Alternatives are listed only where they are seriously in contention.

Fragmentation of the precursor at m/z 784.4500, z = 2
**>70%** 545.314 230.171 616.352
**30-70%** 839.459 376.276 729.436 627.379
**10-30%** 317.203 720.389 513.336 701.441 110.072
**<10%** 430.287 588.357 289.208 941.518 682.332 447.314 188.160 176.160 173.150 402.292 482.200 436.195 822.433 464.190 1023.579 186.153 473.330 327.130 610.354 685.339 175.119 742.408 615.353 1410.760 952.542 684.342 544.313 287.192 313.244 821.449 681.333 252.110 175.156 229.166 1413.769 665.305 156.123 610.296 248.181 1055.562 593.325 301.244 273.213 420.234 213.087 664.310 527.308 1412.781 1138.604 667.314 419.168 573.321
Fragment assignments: 110.072: immonium H; 213.087: internal PD; 230.171: whole tag; 252.110: internal NH; 289.208: a1; 317.203: b1; 327.130: internal PDN; 376.276: y1; 402.292: a2; 420.234: y5 2+; 430.287: b2; 464.190: internal PDNH; 513.336: y2; 527.308: b3-H2O; 545.314: b3; 588.357: a4; 610.354: y3-NH3; 616.352: b4; 627.379: y3; 701.441: a5; 729.436: b5; 742.408: y4; 821.449: y5-H2O; 822.433: y5-NH3; 839.459: y5; 941.518: b7; 952.542: y6; 1023.579: y7; 1055.562: b8; 1138.604: y8
Peptide matches:
#1 [TMT6plex]-SLDAIPDNHK[TMT6plex]: 0.99
Molecular formula: C63[13C]8H116N16[15N]2O21
Monoisotopic mass: 1566.8772 Da
Precursor mass error: +5.3 ppm
Matched intensity: 80%
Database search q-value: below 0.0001
Protein's organism: Mus musculus

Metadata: This sample is of Mus musculus origin. Experimental condition: material: skeletal muscle. Proteolysis was carried out with trypsin. Instrument for these spectra: Q Exactive HF.